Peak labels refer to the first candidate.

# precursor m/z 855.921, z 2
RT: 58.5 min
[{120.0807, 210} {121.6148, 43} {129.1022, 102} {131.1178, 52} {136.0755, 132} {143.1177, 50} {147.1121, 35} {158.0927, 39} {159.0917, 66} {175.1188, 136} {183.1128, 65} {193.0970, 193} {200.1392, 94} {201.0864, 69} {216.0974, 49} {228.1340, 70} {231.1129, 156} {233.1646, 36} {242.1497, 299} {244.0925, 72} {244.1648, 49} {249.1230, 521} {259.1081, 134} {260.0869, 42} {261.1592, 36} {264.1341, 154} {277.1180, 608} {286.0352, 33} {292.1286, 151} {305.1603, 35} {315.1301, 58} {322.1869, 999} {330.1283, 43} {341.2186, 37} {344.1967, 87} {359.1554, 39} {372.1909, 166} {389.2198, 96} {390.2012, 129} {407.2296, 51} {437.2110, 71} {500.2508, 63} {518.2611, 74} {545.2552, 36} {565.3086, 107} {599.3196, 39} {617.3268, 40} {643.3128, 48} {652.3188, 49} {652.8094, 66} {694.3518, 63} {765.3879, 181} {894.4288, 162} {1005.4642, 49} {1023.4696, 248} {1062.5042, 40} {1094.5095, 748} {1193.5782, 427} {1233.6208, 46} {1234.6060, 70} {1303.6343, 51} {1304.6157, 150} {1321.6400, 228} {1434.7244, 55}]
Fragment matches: {"175.1188": "y1", "322.1869": "y2", "437.2110": "y3", "565.3086": "y4", "694.3518": "y5", "765.3879": "y6", "894.4288": "y7", "1023.4696": "y8", "1094.5095": "y9", "1193.5782": "y10", "1321.6400": "y11", "1434.7244": "y12", "277.1180": "b2", "390.2012": "b3", "518.2611": "b4", "617.3268": "b5", "158.0927": "y1-NH3", "305.1603": "y2-NH3", "1005.4642": "y8-H2O", "1303.6343": "y11-H2O", "1304.6157": "y11-NH3", "652.3188": "y11-H2O²⁺", "652.8094": "y11-NH3²⁺", "259.1081": "b2-H2O", "372.1909": "b3-H2O", "500.2508": "b4-H2O", "599.3196": "b5-H2O", "249.1230": "a2", "200.1392": "int. QV-CO", "201.0864": "int. AE", "228.1340": "int. QV", "233.1646": "int. FI-CO", "242.1497": "int. IQ", "261.1592": "int. FI", "330.1283": "int. AEE", "341.2186": "int. IQV", "389.2198": "int. FIQ", "120.0807": "immonium F"}
Assignment: EFIQVAEEAEKDFR
Posterior probability: 0.99
Molecular formula: C76H115N19O26 | Protein: Phosphoserine aminotransferase (serC, Q8XEA7) | Residues: 45-58

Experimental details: The biological source of the sample is Escherichia coli. Digested with trypsin. The mass spectrometer used was Q Exactive, with HCD as the fragmentation method.